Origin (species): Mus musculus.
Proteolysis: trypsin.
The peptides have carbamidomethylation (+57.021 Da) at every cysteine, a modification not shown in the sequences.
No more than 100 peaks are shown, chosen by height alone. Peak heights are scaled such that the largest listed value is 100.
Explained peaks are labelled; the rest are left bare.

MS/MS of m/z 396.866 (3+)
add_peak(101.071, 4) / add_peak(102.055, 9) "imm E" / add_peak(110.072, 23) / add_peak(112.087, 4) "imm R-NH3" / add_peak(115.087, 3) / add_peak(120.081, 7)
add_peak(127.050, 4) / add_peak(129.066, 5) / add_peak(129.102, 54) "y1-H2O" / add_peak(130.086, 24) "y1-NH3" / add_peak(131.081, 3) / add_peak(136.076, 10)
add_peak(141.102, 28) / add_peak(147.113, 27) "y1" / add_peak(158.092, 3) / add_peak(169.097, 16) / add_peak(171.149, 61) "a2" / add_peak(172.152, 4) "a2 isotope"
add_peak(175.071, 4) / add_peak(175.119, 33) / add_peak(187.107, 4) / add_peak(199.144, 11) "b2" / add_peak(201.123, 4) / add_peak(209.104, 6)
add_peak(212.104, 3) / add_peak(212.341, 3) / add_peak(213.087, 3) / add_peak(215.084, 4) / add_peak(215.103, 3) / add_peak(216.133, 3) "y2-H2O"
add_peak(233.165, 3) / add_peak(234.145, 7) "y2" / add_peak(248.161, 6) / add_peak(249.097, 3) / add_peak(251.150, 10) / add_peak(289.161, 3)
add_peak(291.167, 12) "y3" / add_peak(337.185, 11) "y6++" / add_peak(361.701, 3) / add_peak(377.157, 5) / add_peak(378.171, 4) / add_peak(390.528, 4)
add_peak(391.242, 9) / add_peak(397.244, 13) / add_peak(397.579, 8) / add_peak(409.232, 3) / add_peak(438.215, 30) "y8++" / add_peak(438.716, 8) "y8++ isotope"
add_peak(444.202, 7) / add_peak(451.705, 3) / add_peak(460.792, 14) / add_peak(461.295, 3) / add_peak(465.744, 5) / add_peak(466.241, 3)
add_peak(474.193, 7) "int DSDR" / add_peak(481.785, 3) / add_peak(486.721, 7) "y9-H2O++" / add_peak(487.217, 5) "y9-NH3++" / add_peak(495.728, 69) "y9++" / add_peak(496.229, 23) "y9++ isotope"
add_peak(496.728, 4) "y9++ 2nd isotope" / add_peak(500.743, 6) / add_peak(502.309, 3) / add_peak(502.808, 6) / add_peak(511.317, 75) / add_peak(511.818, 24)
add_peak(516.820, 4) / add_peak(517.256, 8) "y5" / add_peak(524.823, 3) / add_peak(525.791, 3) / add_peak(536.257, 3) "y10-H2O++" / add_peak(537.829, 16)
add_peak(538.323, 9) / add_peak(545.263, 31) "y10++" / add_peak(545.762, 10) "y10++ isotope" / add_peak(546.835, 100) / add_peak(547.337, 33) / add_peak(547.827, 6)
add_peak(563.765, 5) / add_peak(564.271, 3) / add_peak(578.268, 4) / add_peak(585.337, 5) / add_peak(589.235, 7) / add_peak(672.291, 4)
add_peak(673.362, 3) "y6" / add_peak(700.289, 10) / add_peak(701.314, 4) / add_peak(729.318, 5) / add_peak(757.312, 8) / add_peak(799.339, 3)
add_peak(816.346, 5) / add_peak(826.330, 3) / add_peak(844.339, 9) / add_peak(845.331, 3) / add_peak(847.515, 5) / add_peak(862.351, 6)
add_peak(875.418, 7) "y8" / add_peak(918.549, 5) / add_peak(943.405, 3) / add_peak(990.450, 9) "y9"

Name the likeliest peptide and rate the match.
VVDSDRPEGSK (almost certain)

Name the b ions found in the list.
b2.

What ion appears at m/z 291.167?
At m/z 291.167: y3, corresponding to the last 3 residues (GSK), charge 1+.